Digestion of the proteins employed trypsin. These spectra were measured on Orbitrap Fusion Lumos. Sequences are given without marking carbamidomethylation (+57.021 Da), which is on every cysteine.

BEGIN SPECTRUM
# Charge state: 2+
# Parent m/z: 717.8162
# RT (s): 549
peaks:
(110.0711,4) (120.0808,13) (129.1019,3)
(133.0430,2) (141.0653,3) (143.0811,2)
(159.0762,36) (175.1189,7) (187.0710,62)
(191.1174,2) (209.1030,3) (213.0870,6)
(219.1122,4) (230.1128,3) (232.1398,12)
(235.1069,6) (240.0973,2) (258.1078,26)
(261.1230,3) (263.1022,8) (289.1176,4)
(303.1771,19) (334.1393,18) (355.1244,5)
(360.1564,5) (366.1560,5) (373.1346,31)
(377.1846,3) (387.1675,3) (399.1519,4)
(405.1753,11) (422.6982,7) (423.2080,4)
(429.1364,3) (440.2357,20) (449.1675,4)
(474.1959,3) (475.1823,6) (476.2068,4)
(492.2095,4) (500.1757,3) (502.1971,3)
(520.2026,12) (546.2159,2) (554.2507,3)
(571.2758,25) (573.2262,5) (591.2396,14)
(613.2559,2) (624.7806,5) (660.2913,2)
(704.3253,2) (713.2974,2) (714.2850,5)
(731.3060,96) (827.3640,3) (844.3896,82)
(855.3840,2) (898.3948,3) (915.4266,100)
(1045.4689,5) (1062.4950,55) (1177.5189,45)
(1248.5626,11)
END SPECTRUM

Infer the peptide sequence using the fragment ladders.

A precursor at m/z 717.8162 with charge 2+ means a neutral mass of 1433.618 Da.

y series | from C-terminus | start H2O + H+ (19.018):
y1 175.1189: +156.1011 = R
y2 232.1398: +57.0209 = G
y3 303.1771: +71.0373 = A
y4 440.2357: +137.0586 = H
y5 571.2758: +131.0401 = M
y6 731.3060: +160.0302 = C(+57.02)
y7 844.3896: +113.0836 = L/I
y8 915.4266: +71.0370 = A
y9 1062.4950: +147.0684 = F
y10 1177.5189: +115.0239 = D
y11 1248.5626: +71.0437 = A
The last y ion falls 186.06 short of MH+, which corresponds to a gap that could be W, or A + D, or E + G

The b ions, taken from the N-terminus, build up from a proton (1.007):
b? 187.0710: +186.0637 = a gap that could be W, or A + D, or E + G
b? 258.1078: +71.0368 = A
b? 373.1346: +115.0268 = D
b? 520.2026: +147.0680 = F
b? 591.2396: +71.0370 = A
b? 704.3253: +113.0857 = L/I

Together the steps give [186.0637]ADFALCMHAGR, with each open stretch written as its mass. L stands for leucine or isoleucine, which have the same mass.

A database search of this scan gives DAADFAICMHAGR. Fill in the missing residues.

186.0637 Da is DA, whose residues add up to 186.064.
The peptide's calculated mass is 1433.618 Da.

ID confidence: 0.99
Fragment annotation: {"immonium H": 110.0711, "immonium F": 120.0808, "immonium C(cam)": 133.0430, "internal AA": 143.0811, "a2": 159.0762, "y1": 175.1189, "b2": 187.0710, "internal FA-CO": 191.1174, "internal HA": 209.1030, "internal FA": 219.1122, "a3": 230.1128, "y2": 232.1398, "internal DF-CO": 235.1069, "b3-H2O": 240.0973, "b3": 258.1078, "internal DF": 263.1022, "y3": 303.1771, "internal ADF": 334.1393, "b4-H2O": 355.1244, "y6(2+)": 366.1560, "b4": 373.1346, "internal AADF": 405.1753, "y7(2+)": 422.6982, "y4-NH3": 423.2080, "internal CMH": 429.1364, "y4": 440.2357, "a5": 492.2095, "internal CMHA": 500.1757, "b5-H2O": 502.1971, "b5": 520.2026, "y5-NH3": 554.2507, "y5": 571.2758, "b6-H2O": 573.2262, "b6": 591.2396, "y11(2+)": 624.7806, "b7": 704.3253, "y6-NH3": 714.2850, "y6": 731.3060, "y7-NH3": 827.3640, "y7": 844.3896, "y8-NH3": 898.3948, "y8": 915.4266, "y9-NH3": 1045.4689, "y9": 1062.4950, "y10": 1177.5189, "y11": 1248.5626}